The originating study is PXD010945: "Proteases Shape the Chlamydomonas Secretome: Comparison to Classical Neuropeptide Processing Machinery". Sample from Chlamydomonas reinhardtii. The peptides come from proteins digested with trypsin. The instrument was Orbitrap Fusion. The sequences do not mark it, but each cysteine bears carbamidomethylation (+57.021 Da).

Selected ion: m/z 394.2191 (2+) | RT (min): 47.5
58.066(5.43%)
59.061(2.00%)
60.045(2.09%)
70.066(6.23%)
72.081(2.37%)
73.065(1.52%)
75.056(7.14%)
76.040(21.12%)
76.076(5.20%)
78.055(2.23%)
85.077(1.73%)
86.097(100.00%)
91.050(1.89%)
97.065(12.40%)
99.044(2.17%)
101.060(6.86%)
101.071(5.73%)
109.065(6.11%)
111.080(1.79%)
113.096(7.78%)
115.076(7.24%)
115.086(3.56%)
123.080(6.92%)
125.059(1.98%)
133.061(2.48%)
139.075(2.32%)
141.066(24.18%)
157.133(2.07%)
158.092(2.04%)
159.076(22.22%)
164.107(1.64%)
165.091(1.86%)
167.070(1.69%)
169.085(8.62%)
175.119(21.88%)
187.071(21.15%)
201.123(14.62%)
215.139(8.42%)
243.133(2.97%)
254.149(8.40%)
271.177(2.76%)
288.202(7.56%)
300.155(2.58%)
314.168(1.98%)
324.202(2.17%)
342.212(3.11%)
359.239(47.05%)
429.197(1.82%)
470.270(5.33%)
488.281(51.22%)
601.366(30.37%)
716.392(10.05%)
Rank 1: ADLEAIR
Estimated probability: 99%
Elemental formula: C33H58N10O12 | Theoretical neutral mass: 786.4236 Da | Backbone bonds with an ion: 6 of 6 | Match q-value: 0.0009 | Precursor neutral mass: 786.424 Da | Order not shown by the fragments: none
Assignments:
58.066(5.43%) [?]
59.061(2.00%) [?]
60.045(2.09%) [?]
70.066(6.23%) [?]
72.081(2.37%) [?]
73.065(1.52%) [?]
75.056(7.14%) [?]
76.040(21.12%) [?]
76.076(5.20%) [?]
78.055(2.23%) [?]
85.077(1.73%) [?]
86.097(100.00%) [immonium L/I]
91.050(1.89%) [?]
97.065(12.40%) [?]
99.044(2.17%) [?]
101.060(6.86%) [?]
101.071(5.73%) [?]
109.065(6.11%) [?]
111.080(1.79%) [?]
113.096(7.78%) [?]
115.076(7.24%) [?]
115.086(3.56%) [?]
123.080(6.92%) [?]
125.059(1.98%) [?]
133.061(2.48%) [?]
139.075(2.32%) [?]
141.066(24.18%) [?]
157.133(2.07%) [?]
158.092(2.04%) [y1-NH3]
159.076(22.22%) [a2]
164.107(1.64%) [?]
165.091(1.86%) [?]
167.070(1.69%) [?]
169.085(8.62%) [?]
175.119(21.88%) [y1]
187.071(21.15%) [b2]
201.123(14.62%) [?]
215.139(8.42%) [internal LE-CO]
243.133(2.97%) [internal LE]
254.149(8.40%) [?]
271.177(2.76%) [y2-NH3]
288.202(7.56%) [y2]
300.155(2.58%) [b3]
314.168(1.98%) [internal LEA]
324.202(2.17%) [?]
342.212(3.11%) [y3-NH3]
359.239(47.05%) [y3]
429.197(1.82%) [b4]
470.270(5.33%) [y4-H2O]
488.281(51.22%) [y4]
601.366(30.37%) [y5]
716.392(10.05%) [y6]